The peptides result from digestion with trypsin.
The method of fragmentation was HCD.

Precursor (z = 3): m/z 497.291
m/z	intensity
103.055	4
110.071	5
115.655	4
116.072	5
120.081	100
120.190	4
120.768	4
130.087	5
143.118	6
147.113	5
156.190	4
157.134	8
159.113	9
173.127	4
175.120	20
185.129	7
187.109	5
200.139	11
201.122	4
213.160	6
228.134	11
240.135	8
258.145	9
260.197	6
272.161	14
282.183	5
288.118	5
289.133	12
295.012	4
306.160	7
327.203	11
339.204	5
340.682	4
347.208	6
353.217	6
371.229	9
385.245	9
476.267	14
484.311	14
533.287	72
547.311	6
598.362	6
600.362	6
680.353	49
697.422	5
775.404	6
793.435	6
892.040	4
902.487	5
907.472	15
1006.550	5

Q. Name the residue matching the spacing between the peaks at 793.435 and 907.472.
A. A gap of 114.037 fits asparagine (N), residue mass 114.043.

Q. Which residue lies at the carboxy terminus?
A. R, that is, arginine.

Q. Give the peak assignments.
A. [(175.120, "y1"), (306.160, "y2"), (476.267, "y4"), (533.287, "y5"), (680.353, "y6"), (340.682, "y6++"), (793.435, "y7"), (907.472, "y8"), (1006.550, "y9"), (187.109, "b2"), (258.145, "b3"), (371.229, "b4"), (484.311, "b5"), (697.422, "b7"), (289.133, "y2-NH3"), (240.135, "b3-H2O"), (353.217, "b4-H2O"), (159.113, "a2"), (157.134, "int(AI-CO)"), (185.129, "int(AI)"), (200.139, "int(NI-CO)"), (213.160, "int(LV)"), (228.134, "int(NI)"), (272.161, "int(SAI)"), (327.203, "int(LVN)"), (385.245, "int(SAIL)"), (120.081, "immonium F")]

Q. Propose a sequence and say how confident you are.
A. VSAILVNIFGGIMR (confidence 99%)

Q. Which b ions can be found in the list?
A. b2, b3, b4, b5 and b7.

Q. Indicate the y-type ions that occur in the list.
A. y1, y2, y4, y5, y6, y7, y8 and y9.